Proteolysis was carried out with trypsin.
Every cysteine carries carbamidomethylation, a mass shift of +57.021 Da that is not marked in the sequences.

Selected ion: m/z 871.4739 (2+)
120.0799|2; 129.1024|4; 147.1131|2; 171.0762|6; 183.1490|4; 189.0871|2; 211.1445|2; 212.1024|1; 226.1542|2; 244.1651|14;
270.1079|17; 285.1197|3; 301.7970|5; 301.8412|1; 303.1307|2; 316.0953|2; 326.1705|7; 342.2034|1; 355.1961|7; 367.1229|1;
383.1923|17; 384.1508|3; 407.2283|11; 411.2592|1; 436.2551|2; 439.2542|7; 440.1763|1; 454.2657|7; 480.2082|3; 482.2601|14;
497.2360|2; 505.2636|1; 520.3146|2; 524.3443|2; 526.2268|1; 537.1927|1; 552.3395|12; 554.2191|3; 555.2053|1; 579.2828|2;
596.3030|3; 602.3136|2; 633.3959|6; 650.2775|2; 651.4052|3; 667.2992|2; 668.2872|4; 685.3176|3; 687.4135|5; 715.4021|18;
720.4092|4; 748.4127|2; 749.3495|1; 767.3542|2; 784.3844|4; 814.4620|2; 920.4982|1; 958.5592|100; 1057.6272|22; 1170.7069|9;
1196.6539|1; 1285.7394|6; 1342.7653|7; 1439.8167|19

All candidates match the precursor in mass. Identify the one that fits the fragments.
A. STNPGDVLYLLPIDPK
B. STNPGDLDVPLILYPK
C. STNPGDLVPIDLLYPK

C = STNPGDLVPIDLLYPK.

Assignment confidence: 99%
Peak identities: y8 958.5592 | y9 1057.6272 | y13 1439.8167 | internal PIDLLY 715.4021 | internal PGDL 383.1923 | internal PGD 270.1079 | y2 244.1651 | internal PGDLV 482.2601 | internal PIDLL 552.3395 | y3 407.2283 | y10 1170.7069 | internal PIDL 439.2542 | internal PID 326.1705 | y12 1342.7653 | y5 633.3959 | y11 1285.7394 | b2-H2O 171.0762 | b8 784.3844 | internal PI-CO 183.1490 | y13++ 720.4092 | b7-NH3 668.2872 | y1-H2O 129.1024 | b3-H2O 285.1197 | internal NPGD 384.1508 | b7 685.3176 | b6-H2O 554.2191 | y4 520.3146 | y1 147.1131 | b8-NH3 767.3542 | internal PI 211.1445 | b2 189.0871 | y2-H2O 226.1542 | b3 303.1307 | b7-H2O 667.2992 | internal IDL 342.2034 | internal NP 212.1024 | b6-NH3 555.2053 | internal DLLY 505.2636 | b5-NH3 440.1763